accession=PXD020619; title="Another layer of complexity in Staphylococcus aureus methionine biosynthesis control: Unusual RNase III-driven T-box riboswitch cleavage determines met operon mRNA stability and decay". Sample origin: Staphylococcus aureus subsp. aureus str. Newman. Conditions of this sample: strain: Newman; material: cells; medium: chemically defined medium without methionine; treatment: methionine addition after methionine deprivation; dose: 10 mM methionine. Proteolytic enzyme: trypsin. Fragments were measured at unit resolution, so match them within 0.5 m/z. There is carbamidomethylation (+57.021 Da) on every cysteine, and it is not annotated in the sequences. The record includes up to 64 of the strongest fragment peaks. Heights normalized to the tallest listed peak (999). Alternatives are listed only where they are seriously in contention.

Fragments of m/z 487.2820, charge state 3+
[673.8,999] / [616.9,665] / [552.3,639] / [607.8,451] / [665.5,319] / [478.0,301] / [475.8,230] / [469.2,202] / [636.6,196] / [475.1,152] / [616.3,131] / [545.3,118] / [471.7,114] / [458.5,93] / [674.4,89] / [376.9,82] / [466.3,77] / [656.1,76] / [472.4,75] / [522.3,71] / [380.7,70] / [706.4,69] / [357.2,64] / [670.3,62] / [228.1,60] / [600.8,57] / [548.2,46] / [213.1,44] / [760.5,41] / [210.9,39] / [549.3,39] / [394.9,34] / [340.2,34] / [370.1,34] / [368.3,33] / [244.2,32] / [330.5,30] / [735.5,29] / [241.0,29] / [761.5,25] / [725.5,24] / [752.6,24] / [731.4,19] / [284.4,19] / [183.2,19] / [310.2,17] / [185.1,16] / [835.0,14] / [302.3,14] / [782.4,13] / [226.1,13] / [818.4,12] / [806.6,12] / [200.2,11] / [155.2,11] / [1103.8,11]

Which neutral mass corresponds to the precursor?
The expression (m/z − 1.00728) × 3 evaluates to 1458.824 Da.

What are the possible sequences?
  INEPGTIIETTK(+8)K(+8) - confident, 99%

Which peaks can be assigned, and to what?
{"y12++": 673.8, "y11++": 616.9, "y10++": 552.3, "y11-H2O++": 607.8, "y8++ or b9-H2O++": 475.1, "y8-H2O++": 466.3, "b3": 357.2, "b2": 228.1, "b3-NH3": 340.2, "y6++": 368.3, "y6": 735.5, "b7": 725.5}